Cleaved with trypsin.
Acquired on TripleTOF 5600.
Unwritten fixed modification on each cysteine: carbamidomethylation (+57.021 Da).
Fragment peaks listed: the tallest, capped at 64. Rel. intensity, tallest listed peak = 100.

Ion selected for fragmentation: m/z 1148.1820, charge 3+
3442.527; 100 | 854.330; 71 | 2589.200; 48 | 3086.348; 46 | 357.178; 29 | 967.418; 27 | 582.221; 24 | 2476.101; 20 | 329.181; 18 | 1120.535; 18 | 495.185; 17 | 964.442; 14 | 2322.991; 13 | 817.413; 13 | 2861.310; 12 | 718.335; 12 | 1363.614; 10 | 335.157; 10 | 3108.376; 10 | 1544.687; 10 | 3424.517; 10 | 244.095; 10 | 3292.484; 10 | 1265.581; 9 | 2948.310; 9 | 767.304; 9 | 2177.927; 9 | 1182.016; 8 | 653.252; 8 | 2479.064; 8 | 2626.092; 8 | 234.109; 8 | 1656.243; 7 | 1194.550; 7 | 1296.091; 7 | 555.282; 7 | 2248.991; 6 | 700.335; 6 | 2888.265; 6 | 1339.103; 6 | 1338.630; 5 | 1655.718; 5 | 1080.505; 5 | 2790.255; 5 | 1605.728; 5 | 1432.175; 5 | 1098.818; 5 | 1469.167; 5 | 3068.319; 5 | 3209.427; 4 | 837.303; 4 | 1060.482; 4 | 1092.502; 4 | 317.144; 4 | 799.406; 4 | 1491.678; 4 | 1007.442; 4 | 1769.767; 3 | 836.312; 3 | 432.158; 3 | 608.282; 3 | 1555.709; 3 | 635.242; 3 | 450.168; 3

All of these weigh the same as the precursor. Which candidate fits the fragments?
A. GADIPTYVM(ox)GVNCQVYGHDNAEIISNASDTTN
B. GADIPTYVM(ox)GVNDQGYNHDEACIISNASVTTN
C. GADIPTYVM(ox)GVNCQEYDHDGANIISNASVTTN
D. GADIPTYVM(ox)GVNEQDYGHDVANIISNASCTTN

Which one? D, GADIPTYVM(ox)GVNEQDYGHDVANIISNASCTTN. In terms of matched b and y ions, the counts are 17 for A, 17 for B, 17 for C and 38 for D.

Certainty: firm, 99%
Assigned peaks: 234.109 = y2 | 335.157 = y3 | 495.185 = y4 | 582.221 = y5 | 653.252 = y6 | 767.304 = y7 | 854.330 = y8 | 967.418 = y9 | 1080.505 = y10 | 1194.550 = y11 | 1265.581 = y12 | 2322.991 = y21 | 2479.064 = y23 | 2626.092 = y24 | 2888.265 = y26 | 3086.348 = y28 | 244.095 = b3 | 357.178 = b4 | 555.282 = b6 | 718.335 = b7 | 817.413 = b8 | 964.442 = b9 | 1120.535 = b11 | 1363.614 = b13 | 1491.678 = b14 | 1769.767 = b16 | 2177.927 = b20 | 2248.991 = b21 | 1182.016 = b22^2 | 2476.101 = b23 | 2589.200 = b24 | 1338.630 = b25^2 | 2790.255 = b26 | 2861.310 = b27 | 2948.310 = b28 | 3108.376 = b29 | 3209.427 = b30 | 1655.718 = b31^2 | 317.144 = y3-18 | 635.242 = y6-18 | 836.312 = y8-18 | 837.303 = y8-17 | 3068.319 = y28-18 | 700.335 = b7-18 | 799.406 = b8-18 | 3292.484 = b31-18 | 329.181 = a4 | 3442.527 = p | 450.168 = SCTT internal